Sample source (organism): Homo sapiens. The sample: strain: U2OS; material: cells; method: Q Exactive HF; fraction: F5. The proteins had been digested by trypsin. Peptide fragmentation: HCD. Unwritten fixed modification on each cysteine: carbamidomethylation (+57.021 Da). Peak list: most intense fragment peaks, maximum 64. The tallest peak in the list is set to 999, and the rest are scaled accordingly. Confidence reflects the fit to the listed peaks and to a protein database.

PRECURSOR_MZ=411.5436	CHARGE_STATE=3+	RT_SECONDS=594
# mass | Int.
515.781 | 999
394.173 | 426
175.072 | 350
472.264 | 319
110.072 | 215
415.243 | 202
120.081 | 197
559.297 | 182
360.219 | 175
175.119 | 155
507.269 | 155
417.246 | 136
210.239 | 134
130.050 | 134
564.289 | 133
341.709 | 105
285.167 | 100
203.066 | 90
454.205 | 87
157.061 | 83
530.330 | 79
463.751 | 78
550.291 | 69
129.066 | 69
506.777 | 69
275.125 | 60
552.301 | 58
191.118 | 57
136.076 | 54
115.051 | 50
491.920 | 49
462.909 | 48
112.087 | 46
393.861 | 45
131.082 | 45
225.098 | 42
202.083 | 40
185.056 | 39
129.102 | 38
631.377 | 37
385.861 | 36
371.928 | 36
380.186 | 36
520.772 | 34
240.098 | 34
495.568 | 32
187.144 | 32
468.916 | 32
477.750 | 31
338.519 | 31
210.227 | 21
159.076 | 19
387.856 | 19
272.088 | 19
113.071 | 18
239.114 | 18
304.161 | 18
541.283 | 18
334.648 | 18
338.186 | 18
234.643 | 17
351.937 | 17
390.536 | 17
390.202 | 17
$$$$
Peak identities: 110.072 [imm H]; 112.087 [imm R-NH3]; 120.081 [imm F]; 175.072 [a2]; 175.119 [y1]; 185.056 [b2-H2O]; 202.083 [internal-SN]; 203.066 [b2]; 234.643 [y3++]; 239.114 [internal-TH]; 272.088 [b3-H2O]; 285.167 [y4++]; 341.709 [y5++]; 415.243 [y6++]; 463.751 [y7-NH3++]; 472.264 [y7++]; 506.777 [y8-H2O++]; 507.269 [y8-NH3++]; 515.781 [y8++]; 550.291 [y9-H2O++]; 552.301 [y4-NH3]; 559.297 [y9++]
Proposed sequence: DSSNFITHRR
Reliability: 99%
Mods: none
Monoisotopic mass: 1231.6058 Da
Precursor mass error: +2.6 ppm
Cleavages seen: 8 of 9
Neutral mass: 1231.609 Da
Order not shown by the fragments: H8-R9